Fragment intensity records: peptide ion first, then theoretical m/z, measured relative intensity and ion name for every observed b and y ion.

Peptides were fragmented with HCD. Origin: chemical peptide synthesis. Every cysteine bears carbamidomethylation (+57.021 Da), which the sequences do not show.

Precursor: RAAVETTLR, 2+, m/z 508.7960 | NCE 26
175.119(999) <y1>
490.298(586) <y4>
527.294(838) <b5>
619.341(58) <y5>
628.341(92) <b6>
729.389(391) <b7>
789.446(174) <y7>
842.473(905) <b8>
860.484(610) <y8>

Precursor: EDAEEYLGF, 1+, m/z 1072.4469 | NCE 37
166.086(122) <y1>
223.108(167) <y2>
245.077(749) <b2>
316.114(999) <b3>
336.192(49) <y3>
445.157(706) <b4>
574.199(153) <b5>

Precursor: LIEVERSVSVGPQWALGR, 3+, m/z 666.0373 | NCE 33
175.119(46) <y1>
227.175(141) <b2>
232.140(48) <y2>
345.224(52) <y3>
356.218(33) <b3>
414.230(117) <y7 2+>
414.235(117) <b7 2+>
416.262(151) <y4>
442.741(43) <y8 2+>
585.325(6) <y11 2+>
585.330(6) <b11 2+>
602.341(260) <y5>
706.891(37) <y13 2+>
730.399(74) <y6>
740.430(20) <b6>
771.413(68) <y14 2+>
820.947(190) <y15 2+>
826.444(8) <b15 2+>
827.452(198) <y7>
827.462(198) <b7>
884.474(219) <y8>
885.468(999) <y16 2+>
926.531(40) <b8>
942.010(120) <y17 2+>
983.542(46) <y9>
1013.563(96) <b9>
1070.574(67) <y10>
1112.631(78) <b10>
1169.643(114) <y11>
1169.652(114) <b11>
1256.675(19) <y12>
1394.764(13) <b13>

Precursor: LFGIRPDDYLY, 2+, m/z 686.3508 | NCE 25
182.081(681) <y1>
261.160(123) <b2>
295.165(306) <y2>
318.181(48) <b3>
431.265(11) <b4>
457.740(47) <b8 2+>
539.272(377) <b9 2+>
587.366(85) <b5>
595.814(181) <b10 2+>
629.809(7) <y10 2+>
684.419(2) <b6>
785.335(31) <y6>
799.446(32) <b7>
914.473(200) <b8>
941.436(46) <y7>
1054.520(11) <y8>
1077.536(999) <b9>
1111.542(216) <y9>
1190.620(483) <b10>
1258.610(31) <y10>

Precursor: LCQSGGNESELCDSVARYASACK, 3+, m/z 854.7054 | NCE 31
147.113(60) <y1>
274.122(716) <b2>
307.143(196) <y2>
378.181(101) <y3>
402.181(123) <b3>
465.213(162) <y4>
489.213(51) <b4>
536.250(70) <y5>
556.779(90) <y10 2+>
614.293(44) <y11 2+>
694.308(67) <y12 2+>
699.313(55) <y6>
750.850(150) <y13 2+>
815.372(92) <y14 2+>
855.414(517) <y7>
858.888(312) <y15 2+>
923.409(180) <y16 2+>
926.451(87) <y8>
980.430(110) <y17 2+>
1008.941(266) <y18 2+>
1037.452(641) <y19 2+>
1080.968(999) <y20 2+>
1112.552(176) <y10>
1128.486(67) <b21 2+>
1144.997(431) <y21 2+>
1227.579(94) <y11>
1387.609(96) <y12>
1500.693(65) <y13>
1629.736(32) <y14>

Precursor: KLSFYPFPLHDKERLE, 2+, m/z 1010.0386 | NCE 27
148.060(45) <y1>
242.186(65) <b2>
329.218(58) <b3>
417.246(156) <y3>
476.287(129) <b4>
546.288(56) <y4>
568.807(91) <y9 2+>
639.350(809) <b5>
674.383(505) <y5>
690.867(388) <y11 2+>
736.403(78) <b6>
772.399(355) <y12 2+>
789.410(157) <y6>
845.933(106) <y13 2+>
879.970(131) <b14 2+>
883.471(260) <b7>
889.449(837) <y14 2+>
926.469(130) <y7>
936.512(252) <b15 2+>
945.991(476) <y15 2+>
1136.606(563) <y9>
1283.674(134) <y10>
1345.694(121) <b11>
1380.727(999) <y11>
1543.790(74) <y12>

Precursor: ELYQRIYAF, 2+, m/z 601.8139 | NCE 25
166.086(900) <y1>
237.123(770) <y2>
243.134(305) <b2>
345.682(14) <b5 2+>
400.187(132) <y3>
402.224(69) <b6 2+>
406.197(34) <b3>
480.751(133) <y7 2+>
483.756(106) <b7 2+>
513.271(16) <y4>
519.274(132) <b8 2+>
537.293(26) <y8 2+>
669.372(300) <y5>
690.357(141) <b5>
797.430(443) <y6>
803.441(403) <b6>
960.494(999) <y7>
966.504(636) <b7>
1037.542(406) <b8>
1073.578(31) <y8>

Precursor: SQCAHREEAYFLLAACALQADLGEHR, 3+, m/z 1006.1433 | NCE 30
175.119(88) <y1>
216.098(29) <b2>
312.178(176) <y2>
376.129(17) <b3>
441.220(28) <y3>
463.228(6) <y8 2+>
498.242(112) <y4>
499.709(52) <b8 2+>
519.770(10) <y9 2+>
535.228(200) <b9 2+>
555.289(20) <y10 2+>
584.225(22) <b5>
611.326(284) <y5>
616.759(578) <b10 2+>
635.304(47) <y11 2+>
670.822(44) <y12 2+>
690.294(946) <b11 2+>
706.341(32) <y13 2+>
726.353(186) <y6>
740.326(7) <b6>
746.836(999) <b12 2+>
762.883(22) <y14 2+>
797.390(316) <y7>
803.378(534) <b13 2+>
819.425(7) <y15 2+>
838.896(449) <b14 2+>
869.368(23) <b7>
874.415(177) <b15 2+>
925.449(363) <y8>
954.430(67) <b16 2+>
974.491(8) <y17 2+>
989.949(72) <b17 2+>
998.411(39) <b8>
1038.533(294) <y9>
1046.491(57) <b18 2+>
1069.448(60) <b9>
1109.570(231) <y10>
1146.038(8) <b20 2+>
1203.552(32) <b21 2+>
1232.511(68) <b10>
1260.094(7) <b22 2+>
1269.600(321) <y11>
1285.632(7) <y22 2+>
1340.638(260) <y12>
1379.580(58) <b11>
1411.675(217) <y13>
1492.664(60) <b12>
1524.759(66) <y14>
1605.748(40) <b13>
1637.843(8) <y15>
1676.785(25) <b14>
1747.822(24) <b15>

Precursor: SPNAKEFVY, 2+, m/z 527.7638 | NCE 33
182.081(999) <y1>
185.092(238) <b2>
281.150(126) <y2>
299.135(83) <b3>
370.172(222) <b4>
387.693(100) <b7 2+>
428.218(8) <y3>
437.227(11) <b8 2+>
484.248(144) <y8 2+>
498.267(114) <b5>
627.310(259) <b6>
685.356(75) <y5>
756.393(146) <y6>
774.378(588) <b7>
870.436(105) <y7>
873.446(216) <b8>
967.488(8) <y8>

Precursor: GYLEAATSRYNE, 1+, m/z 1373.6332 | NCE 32
221.092(135) <b2>
262.103(31) <y2>
334.176(210) <b3>
425.167(105) <y3>
463.219(170) <b4>
534.256(181) <b5>
581.268(171) <y4>
605.293(221) <b6>
668.300(192) <y5>
706.341(113) <b7>
769.348(63) <y6>
840.385(92) <y7>
911.422(999) <y8>
949.474(357) <b9>
1040.464(44) <y9>
1112.537(92) <b10>
1153.548(59) <y10>
1226.580(280) <b11>

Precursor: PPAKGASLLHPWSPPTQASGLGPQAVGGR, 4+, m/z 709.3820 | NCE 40
175.119(413) <y1>
195.113(142) <b2>
232.140(63) <y2>
266.150(84) <b3>
289.162(367) <y3>
342.693(311) <y7 2+>
388.230(281) <y4>
394.245(129) <b4>
419.236(32) <b12 3+>
448.247(113) <b13 3+>
451.266(34) <b5>
459.267(450) <y5>
480.598(61) <b14 3+>
486.785(364) <b10 2+>
522.303(38) <b6>
535.311(57) <b11 2+>
546.631(117) <b16 3+>
587.326(217) <y6>
609.336(37) <b7>
628.351(127) <b12 2+>
667.341(63) <y20 3+>
671.867(574) <b13 2+>
684.379(706) <y7>
720.393(111) <b14 2+>
722.420(86) <b8>
741.400(999) <y8>
819.444(73) <b16 2+>
835.504(199) <b9>
854.484(154) <y9>
911.506(238) <y10>
972.562(488) <b10>
998.538(320) <y11>
1069.575(166) <y12>
1342.727(86) <b13>

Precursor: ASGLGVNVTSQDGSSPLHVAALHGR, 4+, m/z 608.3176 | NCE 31
159.076(144) <b2>
175.119(63) <y1>
216.098(188) <b3>
232.140(68) <y2>
329.182(92) <b4>
357.545(37) <y10 3+>
369.199(126) <y3>
386.203(73) <b5>
386.556(28) <y11 3+>
430.746(152) <y8 2+>
434.574(13) <y13 3+>
472.916(26) <y14 3+>
482.283(61) <y4>
485.272(160) <b6>
487.288(33) <y9 2+>
515.602(38) <y15 3+>
535.815(351) <y10 2+>
544.613(34) <y16 3+>
553.320(133) <y5>
578.296(43) <y17 3+>
579.331(218) <y11 2+>
599.315(217) <b7>
611.318(27) <y18 3+>
622.847(162) <y12 2+>
624.358(341) <y6>
649.333(36) <y19 3+>
651.357(867) <y13 2+>
682.356(42) <y20 3+>
698.383(209) <b8>
701.363(27) <y21 3+>
708.871(999) <y14 2+>
723.426(168) <y7>
772.900(287) <y15 2+>
799.431(99) <b9>
816.416(554) <y16 2+>
860.485(100) <y8>
866.940(461) <y17 2+>
886.463(23) <b10>
916.474(56) <y18 2+>
973.496(64) <y19 2+>
1070.622(78) <y10>

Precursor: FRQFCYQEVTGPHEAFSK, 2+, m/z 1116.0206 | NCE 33
147.113(44) <y1>
234.145(107) <y2>
304.177(73) <b2>
381.213(64) <y3>
432.235(36) <b3>
452.250(180) <y4>
579.304(48) <b4>
581.293(144) <y5>
708.822(31) <b11 2+>
718.352(55) <y6>
739.334(69) <b5>
757.348(45) <b12 2+>
815.405(130) <y7>
825.878(606) <b13 2+>
872.426(161) <y8>
890.399(999) <b14 2+>
902.398(59) <b6>
925.918(870) <b15 2+>
973.474(143) <y9>
999.452(354) <b16 2+>
1030.456(116) <b7>
1042.968(168) <b17 2+>
1072.542(77) <y10>
1159.499(299) <b8>
1201.585(61) <y11>
1258.567(215) <b9>
1359.615(203) <b10>
1416.636(327) <b11>
1492.707(24) <y13>
1513.689(41) <b12>
1650.748(83) <b13>
1652.737(28) <y14>
1779.791(67) <b14>